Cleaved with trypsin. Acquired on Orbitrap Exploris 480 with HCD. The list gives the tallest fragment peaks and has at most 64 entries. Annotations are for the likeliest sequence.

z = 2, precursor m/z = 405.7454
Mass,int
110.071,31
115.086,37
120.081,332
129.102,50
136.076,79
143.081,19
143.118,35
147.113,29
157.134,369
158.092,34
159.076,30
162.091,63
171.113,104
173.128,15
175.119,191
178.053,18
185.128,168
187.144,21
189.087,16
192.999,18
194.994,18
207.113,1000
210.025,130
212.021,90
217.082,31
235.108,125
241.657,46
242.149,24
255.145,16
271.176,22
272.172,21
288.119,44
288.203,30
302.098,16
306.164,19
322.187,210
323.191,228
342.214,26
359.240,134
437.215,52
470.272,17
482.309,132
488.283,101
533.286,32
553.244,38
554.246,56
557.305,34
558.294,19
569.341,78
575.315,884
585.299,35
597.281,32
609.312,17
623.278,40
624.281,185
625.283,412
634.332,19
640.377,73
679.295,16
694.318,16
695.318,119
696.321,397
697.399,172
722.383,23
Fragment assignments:
mz,ion
175.119,y1
272.172,y2
482.309,y4
241.657,y4 2+
569.341,y5
640.377,y6
697.399,y7
171.113,b2
242.149,b3
158.092,y1-NH3
255.145,y2-NH3
143.118,a2
Hits:
* LGASPLPR [90%]
Modified residues: none; Chemical formula: C36H63N11O10; Calculated monoisotopic mass: 809.4759 Da; Error: +0.4 ppm; Explained intensity: 13%; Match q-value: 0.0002; Neutral mass: 809.476 Da; Residues the ladder does not order: P5-L6